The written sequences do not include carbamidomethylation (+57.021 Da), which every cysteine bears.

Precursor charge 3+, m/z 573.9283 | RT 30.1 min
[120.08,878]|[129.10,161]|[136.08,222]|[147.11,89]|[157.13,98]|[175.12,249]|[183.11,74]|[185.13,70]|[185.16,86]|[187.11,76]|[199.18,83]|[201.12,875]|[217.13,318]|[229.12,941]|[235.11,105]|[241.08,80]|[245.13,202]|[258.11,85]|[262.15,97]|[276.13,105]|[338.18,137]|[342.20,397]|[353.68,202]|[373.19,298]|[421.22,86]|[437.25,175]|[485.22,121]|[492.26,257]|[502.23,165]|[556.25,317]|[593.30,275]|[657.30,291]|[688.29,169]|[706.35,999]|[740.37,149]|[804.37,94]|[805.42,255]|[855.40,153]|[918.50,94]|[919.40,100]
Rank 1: VEPFQEADFTAM(+15.99)YR
Match confidence: very strong
Close rivals: -
Molecular formula: C77H110N18O25S | Calculated monoisotopic mass: 1718.7610 Da | Precursor error: +1.2 ppm | Neutral mass: 1718.763 Da | Residues the ladder does not order: V1-E2, P3-A7
Marked peaks:
[120.08,878] = imm. F|[129.10,161] = unassigned|[136.08,222] = imm. Y|[147.11,89] = unassigned|[157.13,98] = unassigned|[175.12,249] = y1|[183.11,74] = unassigned|[185.13,70] = unassigned|[185.16,86] = unassigned|[187.11,76] = unassigned|[199.18,83] = unassigned|[201.12,875] = a2|[217.13,318] = int PF-CO|[229.12,941] = b2|[235.11,105] = unassigned|[241.08,80] = unassigned|[245.13,202] = int PF|[258.11,85] = int QE|[262.15,97] = unassigned|[276.13,105] = int FQ|[338.18,137] = y2|[342.20,397] = unassigned|[353.68,202] = unassigned|[373.19,298] = int PFQ|[421.22,86] = y3-CH4SO|[437.25,175] = unassigned|[485.22,121] = y3|[492.26,257] = y4-CH4SO|[502.23,165] = int EPFQ|[556.25,317] = y4|[593.30,275] = y5-CH4SO|[657.30,291] = y5|[688.29,169] = int PFQEAD|[706.35,999] = unassigned|[740.37,149] = y6-CH4SO|[804.37,94] = y6|[805.42,255] = unassigned|[855.40,153] = y7-CH4SO|[918.50,94] = unassigned|[919.40,100] = y7
Probable second peptide in the scan: DLIVPGDVYR [z=2] - 342.20 b3, 437.25 y3, 706.35 y6, 805.42 y7, 918.50 y8

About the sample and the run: Proteolysis: trypsin. The measurements used Q Exactive as the mass spectrometer and HCD for fragmentation.